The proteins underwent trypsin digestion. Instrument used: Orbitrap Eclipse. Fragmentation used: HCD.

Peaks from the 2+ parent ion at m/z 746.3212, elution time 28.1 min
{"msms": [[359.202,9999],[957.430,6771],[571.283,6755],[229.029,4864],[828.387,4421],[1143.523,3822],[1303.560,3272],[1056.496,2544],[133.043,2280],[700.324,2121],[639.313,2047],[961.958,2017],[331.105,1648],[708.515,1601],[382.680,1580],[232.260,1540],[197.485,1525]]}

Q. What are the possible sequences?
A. STC[+57.0215]SVEQEPDPSR (confidence 99%)

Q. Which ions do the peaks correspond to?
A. 359.202 y3; 957.430 y8; 571.283 y5; 828.387 y7; 1143.523 y10; 1303.560 y11; 1056.496 y9; 133.043 imm C(cam); 700.324 y6; 331.105 b3-H2O

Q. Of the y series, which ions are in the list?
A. y3, y5, y6, y7, y8, y9, y10 and y11.

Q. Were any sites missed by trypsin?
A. None present.

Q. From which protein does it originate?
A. G-protein coupled receptor-associated sorting protein 1 (GPRASP1, Q5JY77), residues 1028 to 1040.